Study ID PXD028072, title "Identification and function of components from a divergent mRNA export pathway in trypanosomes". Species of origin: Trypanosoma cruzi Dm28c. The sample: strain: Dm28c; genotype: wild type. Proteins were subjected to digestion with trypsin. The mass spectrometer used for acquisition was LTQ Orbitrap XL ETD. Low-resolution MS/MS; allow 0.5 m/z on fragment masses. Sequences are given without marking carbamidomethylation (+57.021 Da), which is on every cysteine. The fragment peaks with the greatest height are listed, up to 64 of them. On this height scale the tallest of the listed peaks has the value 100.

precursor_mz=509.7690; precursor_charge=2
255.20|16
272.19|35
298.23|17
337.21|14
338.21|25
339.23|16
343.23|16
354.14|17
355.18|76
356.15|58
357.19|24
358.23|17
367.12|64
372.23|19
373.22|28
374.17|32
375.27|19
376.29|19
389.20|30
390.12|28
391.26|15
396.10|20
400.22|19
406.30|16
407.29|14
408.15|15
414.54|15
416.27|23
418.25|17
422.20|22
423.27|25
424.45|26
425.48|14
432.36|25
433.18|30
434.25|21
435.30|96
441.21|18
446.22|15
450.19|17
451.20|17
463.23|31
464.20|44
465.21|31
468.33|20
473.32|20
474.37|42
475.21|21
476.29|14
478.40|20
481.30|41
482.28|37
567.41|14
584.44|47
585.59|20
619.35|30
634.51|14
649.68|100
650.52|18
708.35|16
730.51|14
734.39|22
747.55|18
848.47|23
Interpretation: GLNDLAYPR - firm
Mass error: -0.9 ppm
Cleavages seen: 6 of 8
Protein: RNA helicase (TCDM_06371, V5BL56)
Residues: 130-138
Taxon: Trypanosoma cruzi
Observed mass: 1017.523 Da
Residues whose order the peaks leave open: L5-A6, P8-R9
Assigned peaks: [(255.20, "y2-NH3"), (272.19, "y2"), (400.22, "b4"), (418.25, "y3-NH3"), (435.30, "y3"), (481.30, "y8^2+"), (584.44, "b6"), (585.59, "b6 iso1"), (619.35, "y5"), (734.39, "y6"), (848.47, "y7")]